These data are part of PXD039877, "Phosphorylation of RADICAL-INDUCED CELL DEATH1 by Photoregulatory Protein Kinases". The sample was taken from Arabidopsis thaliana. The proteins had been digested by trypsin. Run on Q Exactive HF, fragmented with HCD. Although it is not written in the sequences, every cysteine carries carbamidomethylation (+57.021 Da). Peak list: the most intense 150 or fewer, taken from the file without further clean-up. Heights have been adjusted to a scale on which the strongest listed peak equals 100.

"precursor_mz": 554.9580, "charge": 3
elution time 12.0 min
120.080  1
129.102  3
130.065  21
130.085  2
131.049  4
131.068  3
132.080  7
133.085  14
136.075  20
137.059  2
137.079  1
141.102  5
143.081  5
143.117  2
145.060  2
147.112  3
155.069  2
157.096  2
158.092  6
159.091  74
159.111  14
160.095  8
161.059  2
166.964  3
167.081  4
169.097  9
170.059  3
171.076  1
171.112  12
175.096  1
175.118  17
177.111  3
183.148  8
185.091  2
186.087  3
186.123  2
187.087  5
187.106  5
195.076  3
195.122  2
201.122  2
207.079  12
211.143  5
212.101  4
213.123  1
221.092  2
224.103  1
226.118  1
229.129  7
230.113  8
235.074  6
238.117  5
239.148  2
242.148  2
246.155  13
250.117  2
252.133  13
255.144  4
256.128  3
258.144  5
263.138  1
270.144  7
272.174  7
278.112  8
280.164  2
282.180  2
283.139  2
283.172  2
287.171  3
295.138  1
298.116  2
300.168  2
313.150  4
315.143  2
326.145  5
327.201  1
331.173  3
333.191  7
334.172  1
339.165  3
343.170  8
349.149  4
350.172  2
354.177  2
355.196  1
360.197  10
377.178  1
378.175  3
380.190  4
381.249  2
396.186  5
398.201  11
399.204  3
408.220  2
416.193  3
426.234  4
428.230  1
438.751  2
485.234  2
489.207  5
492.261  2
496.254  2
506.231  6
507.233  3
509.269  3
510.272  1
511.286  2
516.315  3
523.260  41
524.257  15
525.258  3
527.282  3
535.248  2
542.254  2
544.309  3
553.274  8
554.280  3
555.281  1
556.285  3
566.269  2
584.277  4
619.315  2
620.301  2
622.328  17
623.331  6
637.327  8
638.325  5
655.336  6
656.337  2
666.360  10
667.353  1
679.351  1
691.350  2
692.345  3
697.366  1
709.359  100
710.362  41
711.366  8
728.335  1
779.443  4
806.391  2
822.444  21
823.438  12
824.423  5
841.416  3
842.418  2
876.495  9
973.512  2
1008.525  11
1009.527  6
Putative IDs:
- IGSPATQWISVYNAR 0.99
PTMs: none; Calculated monoisotopic mass: 1661.8526 Da; Error: -0.2 ppm; Share of listed intensity explained: 68%; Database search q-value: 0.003; Precursor neutral mass: 1661.852 Da
Peaks accounted for: 175.12 y1 | 246.16 y2 | 360.20 y3 | 523.26 y4 | 622.33 y5 | 709.36 y6 | 822.44 y7 | 1008.53 y8 | 619.32 y10(2+) | 171.11 b2 | 258.14 b3 | 355.20 b4 | 426.23 b5 | 527.28 b6 | 655.34 b7 | 841.42 b8 | 158.09 y1-NH3 | 229.13 y2-NH3 | 343.17 y3-NH3 | 506.23 y4-NH3 | 691.35 y6-H2O | 496.25 y8-NH3(2+) | 408.22 b5-H2O | 509.27 b6-H2O | 637.33 b7-H2O | 143.12 a2 | 327.20 a4 | 141.10 internal-PA-CO | 145.06 internal-GS | 157.10 internal-SP-CO | 159.11 internal-SV-CO | 167.08 internal-SP-H2O | 169.10 internal-PA | 185.09 internal-SP | 186.09 internal-NA | 187.11 internal-SV | 201.12 internal-IS | 212.10 internal-TQ-H2O | 230.11 internal-TQ | 238.12 internal-SPA-H2O | 250.12 internal-YN-CO | 252.13 internal-PAT-H2O | 256.13 internal-SPA | 263.14 internal-VY | 270.14 internal-PAT | 272.17 internal-WI-CO | 278.11 internal-YN | 300.17 internal-WI | 313.15 internal-GSPA | 315.14 internal-QW | 349.15 internal-YNA | 350.17 internal-SVY | 377.18 internal-VYN | 398.20 internal-PATQ | 416.19 internal-TQW | 428.23 internal-QWI | 584.28 internal-PATQW | 697.37 internal-PATQWI | 136.08 Imm-Y | 159.09 Imm-W | 137.08 Imm-Y iso1 | 160.10 Imm-W iso1 | 399.20 internal-PATQ iso1 | 507.23 y4-NH3 iso1 | 510.27 b6-H2O iso1 | 623.33 y5 iso1 | 638.33 b7-H2O iso1 | 656.34 b7 iso1 | 710.36 y6 iso1 | 711.37 y6 iso2 | 842.42 b8 iso1 | 1009.53 y8 iso1